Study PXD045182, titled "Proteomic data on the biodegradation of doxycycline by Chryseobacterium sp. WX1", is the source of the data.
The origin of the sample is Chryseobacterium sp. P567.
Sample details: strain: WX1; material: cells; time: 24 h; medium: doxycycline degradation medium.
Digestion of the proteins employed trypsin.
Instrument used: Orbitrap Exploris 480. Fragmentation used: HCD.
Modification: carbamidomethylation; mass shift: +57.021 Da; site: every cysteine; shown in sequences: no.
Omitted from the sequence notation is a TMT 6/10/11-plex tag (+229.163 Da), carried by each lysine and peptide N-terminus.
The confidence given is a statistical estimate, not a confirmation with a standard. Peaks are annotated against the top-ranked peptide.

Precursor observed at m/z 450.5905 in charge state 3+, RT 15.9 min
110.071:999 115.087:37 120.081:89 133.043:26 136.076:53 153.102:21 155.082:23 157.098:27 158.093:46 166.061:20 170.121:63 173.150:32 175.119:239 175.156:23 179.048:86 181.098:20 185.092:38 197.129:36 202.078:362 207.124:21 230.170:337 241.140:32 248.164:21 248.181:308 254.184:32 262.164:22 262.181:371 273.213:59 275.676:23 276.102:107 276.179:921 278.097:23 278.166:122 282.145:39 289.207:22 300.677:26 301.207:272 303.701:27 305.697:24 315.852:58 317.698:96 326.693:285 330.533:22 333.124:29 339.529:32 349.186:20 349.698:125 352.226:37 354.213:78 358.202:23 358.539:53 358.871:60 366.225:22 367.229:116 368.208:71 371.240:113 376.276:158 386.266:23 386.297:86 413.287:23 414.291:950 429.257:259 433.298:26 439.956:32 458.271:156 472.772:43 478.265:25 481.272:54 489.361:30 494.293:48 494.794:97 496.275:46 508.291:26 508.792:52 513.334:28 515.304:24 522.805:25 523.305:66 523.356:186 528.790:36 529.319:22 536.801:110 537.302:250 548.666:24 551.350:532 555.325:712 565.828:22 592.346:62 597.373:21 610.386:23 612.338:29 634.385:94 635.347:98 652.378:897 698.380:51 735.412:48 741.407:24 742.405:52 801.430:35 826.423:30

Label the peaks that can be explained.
{"110.071": "immonium H", "157.098": "PS-CO internal", "158.093": "y(1)-NH3+", "175.119": "y(1)+", "185.092": "PS internal", "197.129": "PV internal", "230.170": "tag ion", "273.213": "a(1)+", "276.179": "b(3)++", "278.166": "y(5)++", "282.145": "PPS internal", "301.207": "b(1)+", "326.693": "y(6)++", "349.698": "b(4)++", "354.213": "y(3)-NH3+", "371.240": "y(3)+", "386.297": "a(2)+", "414.291": "b(2)+", "429.257": "p-CH4SO+++", "458.271": "y(4)+", "478.265": "PPSPV internal", "523.356": "a(3)+", "551.350": "b(3)+", "555.325": "y(5)+", "634.385": "b(4)-CH4SO+", "635.347": "y(6)-NH3+", "652.378": "y(6)+", "698.380": "b(4)+", "735.412": "y(7)-CH4SO+"}

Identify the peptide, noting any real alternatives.
ALHM[+15.9949]PPSPVR
Conf.: very high, 99%

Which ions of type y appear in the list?
y1, y3, y4, y5 and y6.

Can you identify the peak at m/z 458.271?
The peak at m/z 458.271 belongs to y(4)+, i.e. the last 4 residues (SPVR), charge 1+.